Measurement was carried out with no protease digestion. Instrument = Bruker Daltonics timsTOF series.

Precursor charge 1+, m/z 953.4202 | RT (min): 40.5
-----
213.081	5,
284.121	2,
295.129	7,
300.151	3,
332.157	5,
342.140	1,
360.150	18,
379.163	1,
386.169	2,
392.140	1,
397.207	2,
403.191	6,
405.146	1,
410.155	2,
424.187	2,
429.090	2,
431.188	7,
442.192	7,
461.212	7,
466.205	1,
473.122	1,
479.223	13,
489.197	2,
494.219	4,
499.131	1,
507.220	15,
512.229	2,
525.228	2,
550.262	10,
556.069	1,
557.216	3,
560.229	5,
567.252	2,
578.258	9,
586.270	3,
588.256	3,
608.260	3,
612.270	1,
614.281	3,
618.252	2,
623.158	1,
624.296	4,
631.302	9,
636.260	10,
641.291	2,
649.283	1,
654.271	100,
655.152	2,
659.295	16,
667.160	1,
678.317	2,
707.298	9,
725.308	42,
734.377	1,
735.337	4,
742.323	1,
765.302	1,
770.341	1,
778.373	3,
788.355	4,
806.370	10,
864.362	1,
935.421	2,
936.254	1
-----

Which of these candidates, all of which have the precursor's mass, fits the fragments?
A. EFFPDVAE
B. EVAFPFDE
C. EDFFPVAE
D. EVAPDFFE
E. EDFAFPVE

D: EVAPDFFE. Ion types: b and y; matched: 4 for A, 6 for B, 4 for C, 10 for D and 3 for E.

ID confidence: secure
Matched peaks: y2 295.129, y3 442.192, y4 557.216, y5 654.271, y6 725.308, b3 300.151, b4 397.207, b5 512.229, b6 659.295, b7 806.370, y3-18 424.187, y5-18 636.260, y6-18 707.298, b5-18 494.219, b6-18 641.291, b7-18 788.355, a6 631.302, a7 778.373, precursor-18 935.421, internal PD 213.081, internal APD 284.121, internal PDF 360.150, internal APDF 431.188, internal PDFF 507.220